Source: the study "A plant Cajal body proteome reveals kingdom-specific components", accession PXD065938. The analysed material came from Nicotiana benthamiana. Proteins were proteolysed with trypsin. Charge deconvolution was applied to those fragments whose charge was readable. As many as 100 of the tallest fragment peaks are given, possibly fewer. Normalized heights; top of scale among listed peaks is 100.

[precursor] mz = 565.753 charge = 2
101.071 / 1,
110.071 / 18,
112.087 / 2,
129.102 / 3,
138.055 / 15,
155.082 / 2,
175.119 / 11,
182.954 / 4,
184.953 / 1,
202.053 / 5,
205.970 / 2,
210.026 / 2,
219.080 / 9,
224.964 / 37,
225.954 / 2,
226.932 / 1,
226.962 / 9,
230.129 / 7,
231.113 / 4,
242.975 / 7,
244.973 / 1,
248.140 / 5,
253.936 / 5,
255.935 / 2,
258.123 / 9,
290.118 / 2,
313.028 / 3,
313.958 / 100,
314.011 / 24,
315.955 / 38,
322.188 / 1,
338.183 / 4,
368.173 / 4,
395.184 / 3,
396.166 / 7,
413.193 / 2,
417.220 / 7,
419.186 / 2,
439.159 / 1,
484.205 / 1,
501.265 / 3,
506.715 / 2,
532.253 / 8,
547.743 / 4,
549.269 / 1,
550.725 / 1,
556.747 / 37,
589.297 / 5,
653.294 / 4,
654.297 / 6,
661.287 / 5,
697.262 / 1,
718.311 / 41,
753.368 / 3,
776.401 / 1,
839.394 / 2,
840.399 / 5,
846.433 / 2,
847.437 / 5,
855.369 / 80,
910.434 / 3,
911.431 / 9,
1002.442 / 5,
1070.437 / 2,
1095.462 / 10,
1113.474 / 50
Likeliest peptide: QFHGEDQNR, 99%
Calculated monoisotopic mass: 1129.4901 Da
Share of listed intensity explained: 37%
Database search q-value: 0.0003
Peak annotations: 175.119 y_1, 417.220 y_3, 532.253 y_4, 661.287 y_5, 718.311 y_6, 855.369 y_7, 1002.442 y_8, 413.193 b_3, 419.186 y_7-H2O 2+, 258.123 b_2-H2O, 395.184 b_3-H2O, 396.166 b_3-NH3, 697.262 b_6-NH3, 101.071 a_1, 248.140 a_2, 556.747 parent-H2O 2+, 439.159 int. HGED, 110.071 immonium H, 112.087 immonium R-NH3